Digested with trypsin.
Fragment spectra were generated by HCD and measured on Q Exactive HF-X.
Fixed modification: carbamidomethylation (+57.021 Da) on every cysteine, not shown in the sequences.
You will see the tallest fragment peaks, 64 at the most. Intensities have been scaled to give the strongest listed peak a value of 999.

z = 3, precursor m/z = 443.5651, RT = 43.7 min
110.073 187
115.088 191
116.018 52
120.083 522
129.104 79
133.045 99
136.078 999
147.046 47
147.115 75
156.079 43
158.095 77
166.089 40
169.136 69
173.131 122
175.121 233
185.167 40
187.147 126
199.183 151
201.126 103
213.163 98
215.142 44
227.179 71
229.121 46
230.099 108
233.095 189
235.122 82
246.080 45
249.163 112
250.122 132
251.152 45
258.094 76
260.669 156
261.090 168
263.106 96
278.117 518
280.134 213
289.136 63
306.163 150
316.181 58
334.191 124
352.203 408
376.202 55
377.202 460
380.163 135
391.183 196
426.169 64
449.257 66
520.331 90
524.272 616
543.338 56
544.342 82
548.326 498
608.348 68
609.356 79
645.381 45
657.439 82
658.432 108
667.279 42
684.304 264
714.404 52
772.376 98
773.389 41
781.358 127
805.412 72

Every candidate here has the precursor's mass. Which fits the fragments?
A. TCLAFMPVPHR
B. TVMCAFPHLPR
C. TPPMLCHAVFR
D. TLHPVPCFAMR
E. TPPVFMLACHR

TLHPVPCFAMR, choice D. b and y ions matched to peaks: 1 for A, 2 for B, 1 for C, 13 for D and 1 for E.

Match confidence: confident, 99%
Explained peaks: 110.07 is H immonium, 120.08 is F immonium, 133.05 is C(cam) immonium, 158.10 is y1-NH3+, 175.12 is y1+, 187.15 is a2+, 215.14 is b2+, 230.10 is internal-PC-CO, 235.12 is internal-HP, 251.15 is internal-LH, 258.09 is internal-PC, 289.14 is y2-NH3+, 306.16 is y2+, 334.19 is b3-H2O+, 352.20 is b3+, 377.20 is y3+, 391.18 is y6++, 449.26 is b4+, 520.33 is a5+, 524.27 is y4+, 548.33 is b5+, 645.38 is b6+, 667.28 is y5-NH3+, 684.30 is y5+, 781.36 is y6+, 805.41 is b7+